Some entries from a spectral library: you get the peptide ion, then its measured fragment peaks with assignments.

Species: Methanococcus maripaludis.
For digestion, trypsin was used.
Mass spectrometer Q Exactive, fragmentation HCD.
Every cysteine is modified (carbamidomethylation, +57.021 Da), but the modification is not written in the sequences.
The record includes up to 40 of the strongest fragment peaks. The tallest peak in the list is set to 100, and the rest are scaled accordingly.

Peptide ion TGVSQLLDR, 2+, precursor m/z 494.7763
70.066	13	?
72.082	100	imm(V)
74.061	12	a1
84.082	11	?
86.097	53	imm(L/I)
117.103	7	?
120.081	35	?
127.087	10	?
129.103	11	?
131.082	6	a2
159.077	29	b2
173.129	13	?
175.119	53	y1
185.165	20	?
213.124	8	?
213.160	10	?
216.098	9	int. SQ
217.171	10	?
233.165	21	?
245.165	15	?
258.145	10	b3
260.107	11	?
290.147	26	y2
403.231	16	y3
424.246	8	?
457.196	8	?
457.252	26	?
473.781	8	?
516.315	21	y4
574.368	7	?
644.374	12	y5
672.382	6	?
684.380	6	?
687.453	7	?
698.359	11	?
713.438	6	?
715.385	8	?
727.386	17	?
731.406	58	y6
775.433	8	?
Reliability: secure, 99%

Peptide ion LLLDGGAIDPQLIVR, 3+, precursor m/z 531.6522
115.087	11	?
123.081	10	?
162.077	5	?
169.086	6	?
175.119	21	y1
185.093	5	?
198.124	4	int. PQ-CO
199.181	40	a2
226.119	19	int. PQ
227.176	29	b2
229.119	8	int. LD
230.077	11	int. DGG
273.120	9	?
274.188	11	y2
301.115	20	int. DGGA
303.385	6	?
339.204	10	int. PQL
354.725	12	y6-NH3²⁺
363.238	40	y6²⁺
368.193	8	?
369.177	4	?
386.204	12	?
387.272	30	y3
396.189	5	?
414.199	15	?
481.278	4	?
499.289	8	?
500.356	52	y4
527.284	13	?
529.226	8	?
611.388	12	y5-NH3
612.376	6	a7
622.357	5	b7-H2O
628.415	27	y5
640.368	10	b7
642.308	7	?
708.442	6	y6-NH3
725.468	100	y6
840.494	20	y7
953.578	4	y8
Reliability: secure, 99%